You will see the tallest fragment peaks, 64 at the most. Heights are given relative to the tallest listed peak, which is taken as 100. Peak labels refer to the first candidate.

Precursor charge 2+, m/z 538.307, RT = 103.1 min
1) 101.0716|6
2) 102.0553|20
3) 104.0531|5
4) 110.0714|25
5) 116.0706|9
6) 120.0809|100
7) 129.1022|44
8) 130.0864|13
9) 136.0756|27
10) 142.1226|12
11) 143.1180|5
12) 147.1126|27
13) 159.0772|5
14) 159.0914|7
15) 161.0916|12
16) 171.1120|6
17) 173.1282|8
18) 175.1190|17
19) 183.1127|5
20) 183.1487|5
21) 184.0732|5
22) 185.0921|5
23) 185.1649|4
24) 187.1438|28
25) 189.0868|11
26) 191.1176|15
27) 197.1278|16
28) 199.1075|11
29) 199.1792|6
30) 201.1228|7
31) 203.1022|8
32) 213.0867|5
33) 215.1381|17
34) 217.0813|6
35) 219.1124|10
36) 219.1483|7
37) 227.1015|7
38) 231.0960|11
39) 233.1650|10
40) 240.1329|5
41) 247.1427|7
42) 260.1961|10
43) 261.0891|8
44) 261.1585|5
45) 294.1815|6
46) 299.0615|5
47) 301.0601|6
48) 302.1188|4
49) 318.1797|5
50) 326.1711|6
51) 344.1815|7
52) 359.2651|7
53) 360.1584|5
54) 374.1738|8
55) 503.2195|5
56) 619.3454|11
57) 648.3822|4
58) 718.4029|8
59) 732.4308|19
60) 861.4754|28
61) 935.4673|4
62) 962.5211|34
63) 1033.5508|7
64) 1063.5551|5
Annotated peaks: 147.1126 [y1+ +K]; 260.1961 [y2+ +L]; 359.2651 [y3+ +V]; 619.3454 [y5+ +MQ[Deamidated]]; 732.4308 [y6+ +L]; 861.4754 [y7+ +E]; 962.5211 [y8+ +T]; 215.1381 [b2+ +IT]; 344.1815 [b3+ +E]; 129.1022 [y1-H2O+]; 130.0864 [y1-NH3+]; 197.1278 [b2-H2O+]; 326.1711 [b3-H2O+]; 187.1438 [a2+]; 360.1584 [int MQ[Deamidated]V]; 374.1738 [int ELM]; 503.2195 [int ELMQ[Deamidated]]; 102.0553 [imm E]; 104.0531 [imm M]
Possible identities:
1) ITELMQ[Deamidated]VLK (fairly confident)
Formula: C48H86N10O15S
Share of listed intensity explained: 40%
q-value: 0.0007
Protein: ATP-binding cassette sub-family D member 3 (Abcd3, P55096)
Protein's organism: Mus musculus

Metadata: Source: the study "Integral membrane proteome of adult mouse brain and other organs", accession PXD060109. Species sampled: Mus musculus. Recorded for this sample: genotype: wild type; material: intestine; extract: integral membrane fraction (carbonate-extracted); time: adult. The proteins were cleaved with trypsin.